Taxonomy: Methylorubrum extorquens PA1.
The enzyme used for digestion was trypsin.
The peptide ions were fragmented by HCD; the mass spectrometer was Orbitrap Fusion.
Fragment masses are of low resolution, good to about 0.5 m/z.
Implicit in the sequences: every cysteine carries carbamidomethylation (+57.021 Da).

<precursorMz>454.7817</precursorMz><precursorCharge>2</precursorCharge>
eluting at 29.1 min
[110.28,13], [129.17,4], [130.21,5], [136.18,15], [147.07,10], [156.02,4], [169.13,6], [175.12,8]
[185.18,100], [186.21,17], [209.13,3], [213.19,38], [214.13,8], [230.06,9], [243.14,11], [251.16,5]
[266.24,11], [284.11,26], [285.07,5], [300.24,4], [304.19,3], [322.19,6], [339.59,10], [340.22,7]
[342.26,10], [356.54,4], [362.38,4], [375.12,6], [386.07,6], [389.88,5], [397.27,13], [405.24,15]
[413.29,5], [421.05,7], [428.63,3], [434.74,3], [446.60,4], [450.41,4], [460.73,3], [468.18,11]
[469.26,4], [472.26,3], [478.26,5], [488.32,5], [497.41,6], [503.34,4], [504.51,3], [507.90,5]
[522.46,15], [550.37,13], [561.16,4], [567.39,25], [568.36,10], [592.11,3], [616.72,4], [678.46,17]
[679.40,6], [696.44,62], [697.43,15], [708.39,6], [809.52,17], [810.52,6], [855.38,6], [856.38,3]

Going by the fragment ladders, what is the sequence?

With a charge of 2+, the precursor at m/z 454.7817 amounts to 907.549 Da as a neutral molecule.

The y series goes from the C-terminus, and its starting value is water plus a proton (19.018):
y1 147.07: +128.05 = K/Q
y2 284.11: +137.04 = H
y3 397.27: +113.16 = L/I
y4 468.18: +70.91 = A
y5 567.39: +99.21 = V
y6 696.44: +129.05 = E
y7 809.52: +113.08 = L/I
From the final y ion to the full peptide (MH+): 99.04 = V

b-ion ladder, read starting at the N-terminus, from a single proton (1.007):
b2 213.19: +212.18 = a gap that could be D + P, or L/I + V
b3 342.26: +129.07 = E

The matched sequence, VLEVALHK, has a theoretical mass of 907.549 Da. These steps cannot tell L from I or K from Q.

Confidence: almost certain, 99%
What each peak is: 185.18 = a2, 696.44 = y6, 213.19 = b2, 284.11 = y2, 567.39 = y5, 809.52 = y7, 678.46 = y6-H2O, 405.24 = y7²⁺, 697.43 = y6 13C, 550.37 = y5-NH3, 397.27 = y3, 110.28 = Imm-H, 468.18 = y4, 266.24 = y2-H2O, 568.36 = y5 13C, 342.26 = b3, 147.07 = y1, 810.52 = y7 13C, 130.21 = y1-NH3, 413.29 = a4, 469.26 = y4 13C, 129.17 = y1-H2O